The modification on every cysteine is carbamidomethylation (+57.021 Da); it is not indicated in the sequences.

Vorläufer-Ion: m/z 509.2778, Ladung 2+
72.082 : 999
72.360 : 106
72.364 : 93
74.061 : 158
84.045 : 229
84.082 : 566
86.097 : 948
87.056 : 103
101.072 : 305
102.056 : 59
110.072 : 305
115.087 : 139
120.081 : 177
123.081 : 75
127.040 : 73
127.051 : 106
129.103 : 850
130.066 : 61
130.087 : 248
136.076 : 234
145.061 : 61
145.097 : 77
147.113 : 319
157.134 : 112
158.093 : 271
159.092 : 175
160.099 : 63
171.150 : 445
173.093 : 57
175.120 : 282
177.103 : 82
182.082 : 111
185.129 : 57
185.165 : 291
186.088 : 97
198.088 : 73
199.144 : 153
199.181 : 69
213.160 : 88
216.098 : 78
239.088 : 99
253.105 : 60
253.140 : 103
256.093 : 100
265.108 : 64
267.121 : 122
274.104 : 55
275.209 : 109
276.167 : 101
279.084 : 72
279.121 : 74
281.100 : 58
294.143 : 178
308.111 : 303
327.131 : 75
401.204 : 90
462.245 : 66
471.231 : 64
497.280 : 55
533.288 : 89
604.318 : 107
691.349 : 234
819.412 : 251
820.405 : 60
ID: VVQSAAWTR (99%)
Calculated mass: 1016.5403 Da; Mass error: +0.7 ppm; Bond coverage: 7 of 8; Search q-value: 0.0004; Protein: histidine kinase (NITMOv2_0155, A0A0K2G6N8); Protein positions: 211-219; Species: Nitrospira moscoviensis; Residues whose order the peaks leave open: none
Explained peaks:
V immonium: 72.08
T immonium: 74.06
Q-NH3 immonium: 84.05
Q immonium: 101.07
y1-NH3: 158.09
W immonium: 159.09
a2: 171.15
y1: 175.12
b2: 199.14
y2: 276.17
y7-H2O 2+: 401.20
y3: 462.25
y4: 533.29
y5: 604.32
y6: 691.35
y7: 819.41

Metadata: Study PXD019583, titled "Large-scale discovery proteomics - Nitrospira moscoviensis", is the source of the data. The biological source of the sample is Nitrospira moscoviensis. Sample conditions: strain: M-1; genome: NZ_CP011801.1; material: cells; medium: NOB mineral salts medium with nitrite; setting: membrane bioreactor, steady state; extract: membrane protein fraction (DDM solubilised). Enzyme: trypsin. What were the spectra measured on? Q Exactive.